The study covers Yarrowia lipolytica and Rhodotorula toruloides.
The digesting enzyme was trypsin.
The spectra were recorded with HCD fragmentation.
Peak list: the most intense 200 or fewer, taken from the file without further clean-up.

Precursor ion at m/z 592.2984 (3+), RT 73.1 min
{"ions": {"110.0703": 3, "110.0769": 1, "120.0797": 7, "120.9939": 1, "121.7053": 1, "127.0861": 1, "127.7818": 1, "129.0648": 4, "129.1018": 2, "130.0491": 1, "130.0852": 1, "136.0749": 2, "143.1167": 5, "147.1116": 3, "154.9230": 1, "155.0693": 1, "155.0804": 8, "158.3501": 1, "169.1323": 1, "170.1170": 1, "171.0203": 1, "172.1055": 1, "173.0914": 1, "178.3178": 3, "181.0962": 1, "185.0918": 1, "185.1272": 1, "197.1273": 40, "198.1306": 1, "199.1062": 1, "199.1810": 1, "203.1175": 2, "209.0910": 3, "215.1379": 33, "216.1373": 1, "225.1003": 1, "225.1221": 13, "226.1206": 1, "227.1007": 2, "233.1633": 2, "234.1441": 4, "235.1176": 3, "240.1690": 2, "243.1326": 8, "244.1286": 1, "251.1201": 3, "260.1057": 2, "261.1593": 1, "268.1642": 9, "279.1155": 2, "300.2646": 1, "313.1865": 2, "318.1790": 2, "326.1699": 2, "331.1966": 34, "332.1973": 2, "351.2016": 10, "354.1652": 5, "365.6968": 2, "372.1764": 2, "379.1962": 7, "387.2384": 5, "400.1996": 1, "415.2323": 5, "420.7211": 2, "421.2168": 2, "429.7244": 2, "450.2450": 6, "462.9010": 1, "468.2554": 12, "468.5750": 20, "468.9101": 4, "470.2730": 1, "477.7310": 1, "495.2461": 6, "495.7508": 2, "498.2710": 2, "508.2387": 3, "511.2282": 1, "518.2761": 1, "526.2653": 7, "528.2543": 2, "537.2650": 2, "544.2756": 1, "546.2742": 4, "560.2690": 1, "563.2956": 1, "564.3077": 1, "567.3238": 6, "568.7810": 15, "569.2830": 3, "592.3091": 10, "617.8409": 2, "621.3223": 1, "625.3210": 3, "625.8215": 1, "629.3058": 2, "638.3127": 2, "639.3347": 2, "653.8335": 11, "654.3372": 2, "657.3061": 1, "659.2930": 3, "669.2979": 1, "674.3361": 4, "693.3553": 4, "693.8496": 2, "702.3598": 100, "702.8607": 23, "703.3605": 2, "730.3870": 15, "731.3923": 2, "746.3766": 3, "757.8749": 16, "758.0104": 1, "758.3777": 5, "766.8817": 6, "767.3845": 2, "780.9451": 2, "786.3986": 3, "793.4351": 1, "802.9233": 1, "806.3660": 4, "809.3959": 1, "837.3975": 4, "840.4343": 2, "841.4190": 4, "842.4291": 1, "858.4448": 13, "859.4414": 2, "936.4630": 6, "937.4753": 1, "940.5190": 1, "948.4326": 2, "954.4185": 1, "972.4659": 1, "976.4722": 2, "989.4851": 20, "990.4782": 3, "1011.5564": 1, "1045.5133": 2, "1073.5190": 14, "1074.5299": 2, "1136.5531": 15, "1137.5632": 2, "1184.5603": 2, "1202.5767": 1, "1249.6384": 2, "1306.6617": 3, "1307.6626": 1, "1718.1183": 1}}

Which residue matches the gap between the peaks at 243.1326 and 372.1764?
The step is 129.0438; glutamate (E) has residue mass 129.0426 and matches it.

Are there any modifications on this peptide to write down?
None.

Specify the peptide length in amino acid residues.
Residues: 15.

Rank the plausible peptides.
1. EIEPGLFMQYVHPSK (99%)

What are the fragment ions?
{"110.0703": "imm H", "120.0797": "imm F", "127.0861": "internal PG-CO", "129.1018": "y1-H2O", "130.0852": "y1-NH3", "136.0749": "imm Y", "147.1116": "y1", "155.0804": "internal PG", "185.0918": "internal PS", "199.1062": "internal EP-CO", "209.0910": "internal EP-H2O", "215.1379": "a2", "225.1221": "b2-H2O", "226.1206": "y4-NH3^2+", "227.1007": "internal EP", "233.1633": "internal LF-CO", "234.1441": "y2", "235.1176": "internal HP", "243.1326": "b2", "251.1201": "internal FM-CO", "260.1057": "internal MQ", "261.1593": "internal LF", "268.1642": "internal PGL", "279.1155": "internal FM", "313.1865": "y3-H2O", "318.1790": "internal GLF", "331.1966": "y3", "332.1973": "y3 iso1", "354.1652": "b3-H2O", "365.6968": "y6^2+", "372.1764": "b3", "400.1996": "internal YVH", "415.2323": "internal PGLF", "420.7211": "y7-H2O^2+", "421.2168": "y7-NH3^2+", "429.7244": "y7^2+", "450.2450": "y4-H2O", "468.2554": "y4", "468.5750": "y12^3+", "468.9101": "y12^3+ iso1", "495.2461": "y8^2+", "495.7508": "y8^2+ iso1", "508.2387": "b5-H2O", "528.2543": "internal QYVH", "546.2742": "internal PGLFM", "560.2690": "y9-NH3^2+", "567.3238": "y5", "568.7810": "y9^2+", "569.2830": "y9^2+ iso1", "621.3223": "b6-H2O", "625.3210": "y10^2+", "625.8215": "y10^2+ iso1", "639.3347": "b6", "653.8335": "y11^2+", "654.3372": "y11^2+ iso1", "674.3361": "internal PGLFMQ", "693.3553": "y12-H2O^2+", "702.3598": "y12^2+", "702.8607": "y12^2+ iso1", "703.3605": "y12^2+ iso2", "730.3870": "y6", "731.3923": "y6 iso1", "757.8749": "y13-H2O^2+", "758.3777": "y13-H2O^2+ iso1", "766.8817": "y13^2+", "767.3845": "y13^2+ iso1", "786.3986": "b7", "840.4343": "y7-H2O", "841.4190": "y7-NH3", "842.4291": "y7-NH3 iso1", "858.4448": "y7", "859.4414": "y7 iso1", "972.4659": "y8-NH3", "989.4851": "y8", "1136.5531": "y9", "1137.5632": "y9 iso1", "1249.6384": "y10", "1306.6617": "y11", "1307.6626": "y11 iso1"}